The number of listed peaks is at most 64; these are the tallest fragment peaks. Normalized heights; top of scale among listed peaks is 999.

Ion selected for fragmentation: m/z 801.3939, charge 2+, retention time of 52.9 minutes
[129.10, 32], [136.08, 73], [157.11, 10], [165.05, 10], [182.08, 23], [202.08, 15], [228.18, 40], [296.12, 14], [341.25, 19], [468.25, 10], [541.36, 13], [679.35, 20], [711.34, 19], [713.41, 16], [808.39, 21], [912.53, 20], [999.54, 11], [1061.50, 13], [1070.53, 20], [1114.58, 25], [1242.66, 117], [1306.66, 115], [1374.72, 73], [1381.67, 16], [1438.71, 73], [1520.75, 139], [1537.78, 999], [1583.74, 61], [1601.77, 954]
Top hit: RVM(+15.99)EYINRLDNY (high, 90%)
PTMs: oxidation on M3 | Chemical formula: C69H108N20O22S | Calculated mass: 1600.7668 Da | Error: +4.0 ppm | Backbone bonds with an ion: 4 of 11 | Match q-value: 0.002 | Protein's organism: Homo sapiens
Matched peaks: 182.08 is y1 +Y; 296.12 is y2 +N; 1070.53 is y8; 808.39 is b6; 1306.66 is b10; 1381.67 is y11-CH4SO; 468.25 is b4-CH4SO; 1061.50 is b8-NH3; 1242.66 is b10-CH4SO; 228.18 is a2; 1601.77 is p; 136.08 is imm(Y)

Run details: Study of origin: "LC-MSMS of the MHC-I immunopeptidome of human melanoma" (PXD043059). The sample under study is from Homo sapiens. Experimental condition: extract: MHC class I immunoprecipitated peptides. The spectra come from peptides that were not subjected to protease digestion. The mass spectrometer used for acquisition was orbitrap.